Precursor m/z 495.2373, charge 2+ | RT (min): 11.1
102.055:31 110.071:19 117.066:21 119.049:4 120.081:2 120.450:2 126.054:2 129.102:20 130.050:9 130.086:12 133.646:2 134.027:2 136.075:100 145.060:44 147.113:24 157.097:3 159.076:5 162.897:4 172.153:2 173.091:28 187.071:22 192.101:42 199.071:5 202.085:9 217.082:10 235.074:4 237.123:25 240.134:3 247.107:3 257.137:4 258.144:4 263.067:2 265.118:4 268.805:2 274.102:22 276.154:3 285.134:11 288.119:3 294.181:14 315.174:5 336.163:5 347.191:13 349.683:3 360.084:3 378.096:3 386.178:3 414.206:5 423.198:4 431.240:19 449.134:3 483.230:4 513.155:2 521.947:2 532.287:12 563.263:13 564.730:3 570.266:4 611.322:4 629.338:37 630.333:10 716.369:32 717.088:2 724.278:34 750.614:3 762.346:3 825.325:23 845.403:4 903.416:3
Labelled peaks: {"147.113": "y1", "294.181": "y2", "431.240": "y3", "532.287": "y4", "629.338": "y5", "315.174": "y5^2", "716.369": "y6", "145.060": "b2", "274.102": "b3", "129.102": "y1-H2O", "130.086": "y1-NH3", "611.322": "y5-H2O", "349.683": "y6-H2O^2", "117.066": "a2", "336.163": "int(PTH)", "423.198": "int(SPTH)", "483.230": "int(PTHF)", "102.055": "imm E", "110.071": "imm H", "120.081": "imm F"}
Putative IDs: {"SGESPTHFK": 0.99}
Modifications: none
Chemical formula: C43H64N12O15
Theoretical neutral mass: 988.4614 Da
Precursor mass error: -1.4 ppm
Cleavages seen: 7 of 8
Organism: Homo sapiens
Observed mass: 988.460 Da

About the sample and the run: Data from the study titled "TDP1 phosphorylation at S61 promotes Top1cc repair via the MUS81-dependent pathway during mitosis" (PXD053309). Derived from Homo sapiens. The proteins were cleaved with trypsin. Instrument: Q Exactive, HCD.